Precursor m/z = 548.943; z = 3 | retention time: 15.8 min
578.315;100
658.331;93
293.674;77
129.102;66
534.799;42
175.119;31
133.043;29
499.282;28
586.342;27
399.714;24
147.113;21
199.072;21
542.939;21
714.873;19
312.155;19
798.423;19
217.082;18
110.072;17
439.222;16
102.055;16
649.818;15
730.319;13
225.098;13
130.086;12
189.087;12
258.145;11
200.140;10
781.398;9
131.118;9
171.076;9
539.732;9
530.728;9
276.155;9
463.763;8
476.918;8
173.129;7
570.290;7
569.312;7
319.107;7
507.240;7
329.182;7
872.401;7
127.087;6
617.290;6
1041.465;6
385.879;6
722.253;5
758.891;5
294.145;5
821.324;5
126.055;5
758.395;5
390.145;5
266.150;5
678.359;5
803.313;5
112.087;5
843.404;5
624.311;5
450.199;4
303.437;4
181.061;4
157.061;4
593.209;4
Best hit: ESLC(cam)SAAKPDAPSRR
Chance of being right: 99%
Modified residues: carbamidomethylation on C4
Monoisotopic mass: 1643.8050 Da
Explained intensity: 70%
Backbone bonds with an ion: 10 of 14
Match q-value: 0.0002
Measured neutral mass: 1643.807 Da
Stretches of unproven order: P9-D10, A11-R14
Annotation: 578.315 y11^2+, 658.331 y12^2+, 293.674 y5^2+, 534.799 y10^2+, 175.119 y1, 133.043 C(cam) immonium, 499.282 y9^2+, 586.342 y5, 399.714 y7^2+, 199.072 b2-18, 542.939 parent-18^3+, 714.873 y13^2+, 312.155 b3-18, 798.423 y7, 217.082 b2, 439.222 y12^3+, 102.055 a1, 649.818 y12-17^2+, 189.087 a2, 200.140 internal AK, 781.398 y7-17, 463.763 y8^2+, 476.918 y13^3+, 569.312 y5-17, 319.107 internal C(cam)SA, 1041.465 b10-18, 758.891 y14^2+ isotope, 758.395 y14^2+, 390.145 internal C(cam)SAA, 112.087 R-17 immonium, 624.311 internal PDAPSR

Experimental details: The peptides result from digestion with trypsin. The mass spectrometer was Q Exactive HF-X.